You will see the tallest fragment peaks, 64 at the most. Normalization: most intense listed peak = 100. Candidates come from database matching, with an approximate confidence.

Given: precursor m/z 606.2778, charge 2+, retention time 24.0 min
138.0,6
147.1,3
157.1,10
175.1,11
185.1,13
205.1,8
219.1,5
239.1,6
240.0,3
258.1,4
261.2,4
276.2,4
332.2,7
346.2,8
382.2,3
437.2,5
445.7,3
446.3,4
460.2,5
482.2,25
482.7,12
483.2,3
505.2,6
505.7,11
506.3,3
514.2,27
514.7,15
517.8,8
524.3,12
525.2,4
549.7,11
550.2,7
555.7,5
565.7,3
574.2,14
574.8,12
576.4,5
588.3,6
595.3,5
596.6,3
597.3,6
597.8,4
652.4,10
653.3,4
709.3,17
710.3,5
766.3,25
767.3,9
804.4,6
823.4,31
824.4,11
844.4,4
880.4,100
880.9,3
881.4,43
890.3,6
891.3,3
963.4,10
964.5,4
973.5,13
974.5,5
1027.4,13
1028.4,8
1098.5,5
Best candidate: LAM[Oxidation]GGGGGASFDR [0.99]
PTMs: oxidation on M3
Chemical formula: C49H78N16O18S
Share of listed intensity explained: 55%
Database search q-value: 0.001
Protein: Heterogeneous nuclear ribonucleoprotein M (HNRNPM, P52272)
Location: 609-621
Organism: Homo sapiens
Neutral mass: 1210.541 Da
Specificity: one end was not made by the enzyme
Ion assignments: a2 or y1-H2O (157.1), y1 (175.1), b2 (185.1), b3 (332.2), y7-H2O++ (346.2), y3 (437.2), b5 (446.3), y11++ (514.2), y4 (524.3), y4 M+1 (525.2), y12++ (549.7), y5 (595.3), parent-H2O++ (597.3), y6 (652.4), y6 M+1 (653.3), y7 (709.3), y7 M+1 (710.3), y8 (766.3), y8 M+1 (767.3), y9 (823.4), y9 M+1 (824.4), y10 (880.4), y11 (1027.4), y11 M+1 (1028.4), y12 (1098.5)

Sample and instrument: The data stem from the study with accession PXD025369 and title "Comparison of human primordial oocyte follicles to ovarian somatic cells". The sample material stems from Homo sapiens. Sample conditions: clinical group: ovarian surgery patients. The peptides come from proteins digested with trypsin. For these measurements the instrument was Orbitrap Eclipse and fragmentation was done by HCD. Fragment m/z values are accurate only to about 0.5.